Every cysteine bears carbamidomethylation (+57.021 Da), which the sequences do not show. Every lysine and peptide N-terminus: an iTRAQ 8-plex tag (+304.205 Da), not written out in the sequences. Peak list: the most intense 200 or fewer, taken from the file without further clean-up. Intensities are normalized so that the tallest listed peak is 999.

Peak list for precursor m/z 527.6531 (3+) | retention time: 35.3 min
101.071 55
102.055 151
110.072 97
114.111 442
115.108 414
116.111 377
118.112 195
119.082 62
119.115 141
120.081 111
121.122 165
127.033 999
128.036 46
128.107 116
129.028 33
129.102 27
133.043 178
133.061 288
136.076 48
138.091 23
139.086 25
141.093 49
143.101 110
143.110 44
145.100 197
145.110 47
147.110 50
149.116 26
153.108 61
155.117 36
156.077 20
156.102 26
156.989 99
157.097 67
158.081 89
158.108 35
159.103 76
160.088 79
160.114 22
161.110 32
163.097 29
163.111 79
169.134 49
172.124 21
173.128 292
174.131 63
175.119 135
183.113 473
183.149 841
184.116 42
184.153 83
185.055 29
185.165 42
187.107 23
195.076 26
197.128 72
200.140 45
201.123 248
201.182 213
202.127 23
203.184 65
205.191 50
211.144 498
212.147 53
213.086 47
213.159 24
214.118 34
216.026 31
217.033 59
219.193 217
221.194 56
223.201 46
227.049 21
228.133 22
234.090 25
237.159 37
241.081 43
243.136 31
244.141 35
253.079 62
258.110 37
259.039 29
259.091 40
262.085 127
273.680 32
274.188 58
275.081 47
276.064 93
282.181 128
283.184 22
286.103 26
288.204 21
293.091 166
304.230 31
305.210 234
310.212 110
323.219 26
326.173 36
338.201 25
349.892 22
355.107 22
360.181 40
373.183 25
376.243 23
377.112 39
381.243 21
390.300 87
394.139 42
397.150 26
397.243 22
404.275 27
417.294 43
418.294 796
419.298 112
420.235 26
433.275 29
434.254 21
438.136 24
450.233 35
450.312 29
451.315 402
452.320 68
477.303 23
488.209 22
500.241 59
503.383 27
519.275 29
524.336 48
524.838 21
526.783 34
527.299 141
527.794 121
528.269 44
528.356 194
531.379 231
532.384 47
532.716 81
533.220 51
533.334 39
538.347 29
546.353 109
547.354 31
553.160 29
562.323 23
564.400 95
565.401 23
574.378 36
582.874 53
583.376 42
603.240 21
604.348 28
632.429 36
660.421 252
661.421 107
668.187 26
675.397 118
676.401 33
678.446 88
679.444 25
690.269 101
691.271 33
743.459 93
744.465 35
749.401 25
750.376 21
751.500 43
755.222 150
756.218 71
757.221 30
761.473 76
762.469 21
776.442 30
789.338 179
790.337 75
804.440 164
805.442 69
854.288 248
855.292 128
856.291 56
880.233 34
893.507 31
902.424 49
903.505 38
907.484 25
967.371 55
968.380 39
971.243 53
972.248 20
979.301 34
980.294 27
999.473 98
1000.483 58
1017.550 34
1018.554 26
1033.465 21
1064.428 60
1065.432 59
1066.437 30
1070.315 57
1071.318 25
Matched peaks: 418.294 [b1], 114.111 [tag reporter], 115.108 [tag reporter], 451.315 [y1], 116.111 [tag reporter], 305.210 [tag ion], 118.112 [tag reporter], 121.122 [tag reporter], 804.440 [b4], 102.055 [imm E], 119.115 [tag reporter], 675.397 [b3], 419.298 [b1 isotope], 546.353 [b2], 564.400 [y2], 678.446 [y3], 390.300 [a1], 805.442 [b4 isotope], 452.320 [y1 isotope], 274.188 [y2-NH3^2+], 101.071 [imm Q], 903.505 [b5], 1017.550 [b6], 676.401 [b3 isotope], 547.354 [b2 isotope], 776.442 [a4], 1018.554 [b6 isotope], 679.444 [y3 isotope], 565.401 [y2 isotope]
Potential peptides:
1. IQEEVNLK (confidence 99%)
Precursor mass error: -1.3 ppm; Cleavages seen: 7 of 7; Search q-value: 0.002; From protein: Moesin/ezrin/radixin homolog 1 (C7M84_016573, A0A3R7PAT7); Protein positions: 523-530; Species: Penaeus vannamei; Residues the ladder does not order: none

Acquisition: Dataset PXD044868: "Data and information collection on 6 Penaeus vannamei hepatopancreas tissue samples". Organism(s): Penaeus vannamei. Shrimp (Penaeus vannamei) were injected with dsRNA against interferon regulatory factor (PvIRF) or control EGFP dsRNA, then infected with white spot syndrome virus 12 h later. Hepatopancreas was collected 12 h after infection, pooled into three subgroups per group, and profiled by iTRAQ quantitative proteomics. Recorded for this sample: material: hepatopancreas; treatment: white spot syndrome virus infection; time: 12 h post infection. The protease here was trypsin. These spectra were measured on Q Exactive HF.